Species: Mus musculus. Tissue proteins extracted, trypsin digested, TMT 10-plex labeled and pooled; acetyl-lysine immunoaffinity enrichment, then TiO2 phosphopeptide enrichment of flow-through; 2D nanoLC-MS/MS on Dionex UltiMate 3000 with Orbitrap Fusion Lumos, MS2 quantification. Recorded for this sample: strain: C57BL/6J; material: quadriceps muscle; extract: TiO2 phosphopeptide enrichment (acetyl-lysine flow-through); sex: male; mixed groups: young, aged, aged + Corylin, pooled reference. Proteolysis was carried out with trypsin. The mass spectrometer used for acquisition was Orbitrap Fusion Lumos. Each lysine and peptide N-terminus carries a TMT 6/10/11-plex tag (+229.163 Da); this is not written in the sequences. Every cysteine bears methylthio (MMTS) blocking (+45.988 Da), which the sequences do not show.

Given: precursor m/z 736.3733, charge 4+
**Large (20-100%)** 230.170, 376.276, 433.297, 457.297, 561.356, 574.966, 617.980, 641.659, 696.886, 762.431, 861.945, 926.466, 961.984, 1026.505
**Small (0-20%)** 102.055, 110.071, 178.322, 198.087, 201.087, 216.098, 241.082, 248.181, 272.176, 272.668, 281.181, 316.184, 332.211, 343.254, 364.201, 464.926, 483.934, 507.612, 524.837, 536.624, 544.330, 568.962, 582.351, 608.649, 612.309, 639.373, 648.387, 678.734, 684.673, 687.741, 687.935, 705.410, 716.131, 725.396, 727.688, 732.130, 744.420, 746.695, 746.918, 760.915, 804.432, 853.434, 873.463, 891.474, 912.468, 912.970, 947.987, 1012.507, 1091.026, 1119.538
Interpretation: LNPHKDNDGASDEAEEGGSQGK
Estimated confidence: near certain, 99%
Modified residues: only the fixed ones | Precursor error: +0.6 ppm | Bonds covered: 19 of 21 | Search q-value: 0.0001
Assignments:
- 102.055: imm E
- 110.071: imm H
- 198.087: internal SQ-H2O
- 201.087: internal EA
- 216.098: internal SQ
- 230.170: cleaved tag
- 272.668: y(3)-NH3(2+)
- 281.181: y(3)(2+)
- 316.184: y(4)-NH3(2+)
- 343.254: b(1)
- 376.276: y(1)
- 433.297: y(2)
- 457.297: b(2)
- 464.926: b(8)(3+)
- 483.934: b(9)(3+)
- 507.612: b(10)(3+)
- 524.837: b(5)(2+)
- 536.624: b(11)(3+)
- 544.330: y(3)-NH3
- 561.356: y(3)
- 574.966: b(12)(3+)
- 582.351: b(6)(2+)
- 617.980: b(13)(3+)
- 639.373: b(7)(2+)
- 641.659: b(14)(3+)
- 648.387: y(4)
- 684.673: b(15)(3+)
- 696.886: b(8)(2+)
- 705.410: y(5)
- 725.396: b(9)(2+)
- 727.688: b(16)(3+)
- 744.420: y(6)-H2O
- 746.695: b(17)(3+)
- 760.915: b(10)(2+)
- 762.431: y(6)
- 804.432: b(11)(2+)
- 853.434: b(12)-NH3(2+)
- 861.945: b(12)(2+)
- 873.463: y(7)-H2O
- 891.474: y(7)
- 926.466: b(13)(2+)
- 961.984: b(14)(2+)
- 1026.505: b(15)(2+)
- 1091.026: b(16)(2+)
- 1119.538: b(17)(2+)